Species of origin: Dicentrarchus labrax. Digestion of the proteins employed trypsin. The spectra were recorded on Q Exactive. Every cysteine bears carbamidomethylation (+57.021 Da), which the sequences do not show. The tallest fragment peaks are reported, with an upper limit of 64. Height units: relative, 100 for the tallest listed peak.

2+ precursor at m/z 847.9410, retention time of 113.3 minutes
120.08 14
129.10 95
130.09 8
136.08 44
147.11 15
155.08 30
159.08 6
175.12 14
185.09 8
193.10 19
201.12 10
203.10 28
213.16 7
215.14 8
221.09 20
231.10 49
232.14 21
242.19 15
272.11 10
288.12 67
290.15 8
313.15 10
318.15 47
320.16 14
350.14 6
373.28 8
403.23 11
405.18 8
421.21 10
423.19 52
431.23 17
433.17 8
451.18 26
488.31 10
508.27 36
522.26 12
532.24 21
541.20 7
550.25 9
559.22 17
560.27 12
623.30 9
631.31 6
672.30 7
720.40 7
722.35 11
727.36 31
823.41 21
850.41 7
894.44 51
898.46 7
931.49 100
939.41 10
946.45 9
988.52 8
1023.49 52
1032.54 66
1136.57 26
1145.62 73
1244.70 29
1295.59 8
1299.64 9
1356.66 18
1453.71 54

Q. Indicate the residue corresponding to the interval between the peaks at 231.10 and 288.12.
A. The difference is 57.02, which corresponds to glycine (G), residue mass 57.02.

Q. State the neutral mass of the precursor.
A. (m/z − 1.00728) × 2 = 1693.867 Da.

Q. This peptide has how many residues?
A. It contains 15 residues.

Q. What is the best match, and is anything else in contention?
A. TEGYVITPNTMDLLK - secure

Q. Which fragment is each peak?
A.
y1: 147.11
y3: 373.28
y4: 488.31
y6: 720.40
y8: 931.49
y9: 1032.54
y10: 1145.62
y11: 1244.70
b2: 231.10
b3: 288.12
b4: 451.18
b5: 550.25
y1-H2O: 129.10
y1-NH3: 130.09
y2-H2O: 242.19
b4-H2O: 433.17
b5-H2O: 532.24
a2: 203.10
a4: 423.19
a5: 522.26
int GY-CO: 193.10
int VI: 213.16
int IT: 215.14
int GY: 221.09
int TPN: 313.15
int GYV: 320.16
int EGY: 350.14
int PNTMD: 559.22
int PNTMDL: 672.30
imm(Y): 136.08

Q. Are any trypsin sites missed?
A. Zero.

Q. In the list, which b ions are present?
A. b2, b3, b4 and b5.

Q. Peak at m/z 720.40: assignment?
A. At m/z 720.40: y6, corresponding to the last 6 residues (TMDLLK), charge 1+.

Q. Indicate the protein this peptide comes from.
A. Glutamine--tRNA ligase (A0A8C4GPJ8), residues 242 to 256 (not unique: other genes encoding it, 5).